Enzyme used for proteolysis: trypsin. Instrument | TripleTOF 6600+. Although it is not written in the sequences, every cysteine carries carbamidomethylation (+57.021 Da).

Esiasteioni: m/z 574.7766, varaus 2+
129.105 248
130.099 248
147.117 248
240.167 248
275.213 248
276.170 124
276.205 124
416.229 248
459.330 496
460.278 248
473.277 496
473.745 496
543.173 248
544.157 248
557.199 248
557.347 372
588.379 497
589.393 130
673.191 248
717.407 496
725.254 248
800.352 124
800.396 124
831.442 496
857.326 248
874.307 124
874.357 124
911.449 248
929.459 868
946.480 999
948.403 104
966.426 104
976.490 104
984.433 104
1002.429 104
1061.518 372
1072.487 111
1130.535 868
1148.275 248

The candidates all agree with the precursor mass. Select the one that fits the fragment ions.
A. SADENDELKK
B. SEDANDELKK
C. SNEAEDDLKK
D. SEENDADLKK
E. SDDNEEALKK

Option E, SDDNEEALKK. Totals of matched b and y ions: 4 for A, 4 for B, 4 for C, 4 for D and 11 for E.

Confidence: almost certain, 99%
Annotation: y8 = 946.480; y8-NH3 = 929.459; y5 = 588.379; y4 = 459.330; y8++ = 473.745; y6 = 717.407; y7 = 831.442; y9 = 1061.518; y2 = 275.213; y7++ = 416.229; b5-H2O = 543.173; b5-NH3 = 544.157; b6-NH3 = 673.191; b8-NH3 = 857.326; b8 = 874.357; b9-H2O = 984.433; b9 = 1002.429